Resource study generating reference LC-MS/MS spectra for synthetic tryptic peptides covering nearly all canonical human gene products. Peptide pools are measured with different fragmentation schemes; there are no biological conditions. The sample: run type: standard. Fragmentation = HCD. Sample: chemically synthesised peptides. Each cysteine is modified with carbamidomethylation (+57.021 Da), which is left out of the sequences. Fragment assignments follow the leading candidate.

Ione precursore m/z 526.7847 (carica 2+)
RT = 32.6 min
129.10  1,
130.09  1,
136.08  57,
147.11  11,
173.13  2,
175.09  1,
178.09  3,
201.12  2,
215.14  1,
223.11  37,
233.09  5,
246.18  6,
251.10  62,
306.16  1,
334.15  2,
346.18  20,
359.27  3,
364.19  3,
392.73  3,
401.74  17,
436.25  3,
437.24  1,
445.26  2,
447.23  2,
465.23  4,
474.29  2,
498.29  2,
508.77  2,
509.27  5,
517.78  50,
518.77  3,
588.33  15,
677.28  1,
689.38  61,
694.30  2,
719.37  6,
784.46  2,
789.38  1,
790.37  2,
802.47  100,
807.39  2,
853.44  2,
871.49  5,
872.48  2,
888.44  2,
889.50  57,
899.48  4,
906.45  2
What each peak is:
| m/z | ion |
|---|---|
| 147.11 | y1 |
| 246.18 | y2 |
| 359.27 | y3 |
| 474.29 | y4 |
| 588.33 | y5 |
| 689.38 | y6 |
| 802.47 | y7 |
| 401.74 | y7^2+ |
| 889.50 | y8 |
| 445.26 | y8^2+ |
| 251.10 | b2 |
| 364.19 | b3 |
| 465.23 | b4 |
| 694.30 | b6 |
| 807.39 | b7 |
| 129.10 | y1-H2O |
| 130.09 | y1-NH3 |
| 784.46 | y7-H2O |
| 392.73 | y7-H2O^2+ |
| 871.49 | y8-H2O |
| 436.25 | y8-H2O^2+ |
| 233.09 | b2-H2O |
| 346.18 | b3-H2O |
| 447.23 | b4-H2O |
| 677.28 | b6-NH3 |
| 789.38 | b7-H2O |
| 790.37 | b7-NH3 |
| 888.44 | b8-H2O |
| 223.11 | a2 |
| 437.24 | a4 |
| 517.78 | prec-H2O^2+ |
| 173.13 | int SL-CO |
| 201.12 | int SL |
| 215.14 | int LT |
| 136.08 | imm(Y) |
ID: YSLTNDIVK
Assignment confidence: confident
PTMs: none
Calculated mass: 1051.5550 Da
Matched intensity: 94%
Bond coverage: 8 of 8
Order taken from the database: none